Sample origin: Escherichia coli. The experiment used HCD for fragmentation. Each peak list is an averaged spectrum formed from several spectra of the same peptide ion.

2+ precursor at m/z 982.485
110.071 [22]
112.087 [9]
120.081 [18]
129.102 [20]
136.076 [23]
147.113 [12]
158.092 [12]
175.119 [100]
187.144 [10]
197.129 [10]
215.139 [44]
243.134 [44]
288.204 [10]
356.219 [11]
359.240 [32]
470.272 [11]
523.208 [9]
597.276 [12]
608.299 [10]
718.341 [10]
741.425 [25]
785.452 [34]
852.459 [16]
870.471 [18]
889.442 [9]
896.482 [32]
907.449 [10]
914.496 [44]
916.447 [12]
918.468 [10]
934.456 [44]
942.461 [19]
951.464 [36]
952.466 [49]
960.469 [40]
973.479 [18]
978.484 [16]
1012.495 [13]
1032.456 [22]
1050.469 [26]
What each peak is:
112.087 Imm-R-NH3
158.092 y1-NH3
175.119 y1
215.139 a2
243.134 b2
288.204 y2
356.219 b3
359.240 y3
470.272 y4-H2O
785.452 y7
896.482 y8-H2O
914.496 y8
973.479 precursor-H2O(2+)
1012.495 y9-NH3
1050.469 b9
Candidate: ELLEIEGLDEPTVEALR, carrying a potassium ion in place of a proton (+37.956 Da) at an undetermined site (prob. 98%)
From protein: Transcription termination/antitermination protein NusA (nusA, P0AFF6) | Protein's organism: Escherichia coli